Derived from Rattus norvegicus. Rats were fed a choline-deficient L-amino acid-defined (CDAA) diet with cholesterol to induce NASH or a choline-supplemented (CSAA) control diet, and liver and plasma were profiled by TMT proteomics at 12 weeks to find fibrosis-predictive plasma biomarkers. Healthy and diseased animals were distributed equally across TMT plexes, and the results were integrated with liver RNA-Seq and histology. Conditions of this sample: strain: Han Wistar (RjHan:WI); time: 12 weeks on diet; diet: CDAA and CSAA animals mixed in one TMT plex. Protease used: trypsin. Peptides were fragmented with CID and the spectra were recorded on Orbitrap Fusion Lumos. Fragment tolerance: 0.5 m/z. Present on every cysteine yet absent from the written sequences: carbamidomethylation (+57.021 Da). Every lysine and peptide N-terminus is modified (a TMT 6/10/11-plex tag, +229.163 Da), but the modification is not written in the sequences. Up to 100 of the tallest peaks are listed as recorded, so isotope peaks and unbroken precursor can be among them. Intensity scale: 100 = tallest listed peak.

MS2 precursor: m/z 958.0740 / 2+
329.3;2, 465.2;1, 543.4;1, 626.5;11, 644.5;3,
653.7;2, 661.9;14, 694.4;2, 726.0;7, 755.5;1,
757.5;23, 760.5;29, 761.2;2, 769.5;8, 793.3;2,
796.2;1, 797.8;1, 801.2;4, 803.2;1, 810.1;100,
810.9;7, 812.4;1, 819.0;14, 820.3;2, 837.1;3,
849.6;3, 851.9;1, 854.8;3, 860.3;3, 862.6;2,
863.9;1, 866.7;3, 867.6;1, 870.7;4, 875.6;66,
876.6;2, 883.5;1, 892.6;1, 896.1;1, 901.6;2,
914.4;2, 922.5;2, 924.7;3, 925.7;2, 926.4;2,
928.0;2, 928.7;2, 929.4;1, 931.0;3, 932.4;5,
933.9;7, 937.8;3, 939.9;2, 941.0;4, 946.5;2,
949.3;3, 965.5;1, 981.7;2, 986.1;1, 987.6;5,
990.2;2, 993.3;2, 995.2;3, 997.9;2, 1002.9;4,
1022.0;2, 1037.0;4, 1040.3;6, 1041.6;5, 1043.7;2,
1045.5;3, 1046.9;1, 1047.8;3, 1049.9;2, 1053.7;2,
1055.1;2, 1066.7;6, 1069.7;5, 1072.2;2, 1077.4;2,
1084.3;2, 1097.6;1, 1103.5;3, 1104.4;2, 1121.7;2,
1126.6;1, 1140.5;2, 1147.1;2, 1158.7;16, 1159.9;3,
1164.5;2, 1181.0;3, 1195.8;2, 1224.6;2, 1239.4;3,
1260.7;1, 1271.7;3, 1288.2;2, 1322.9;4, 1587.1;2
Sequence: VTLTLPVLNAAQSVIF (90%)
PTMs: only the fixed ones
Elemental formula: C87[13C]4H152N19[15N]O24
Matched intensity: 16%
Backbone bonds with an ion: 6 of 15
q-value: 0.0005
Measured neutral mass: 1914.133 Da
Peptide ends: one end was not made by the enzyme
Order taken from the database: V1-T4, V7-L8, Q12-F16
Annotated peaks: 757.5 [b5+], 1158.7 [y11+], 626.5 [b4-H2O+], 1066.7 [b8+], 1322.9 [b11+], 849.6 [y8+], 949.3 [p-H2O++], 644.5 [b4+], 854.8 [b6+], 1159.9 [y11+ M+1], 1181.0 [b9+], 1271.7 [y12+]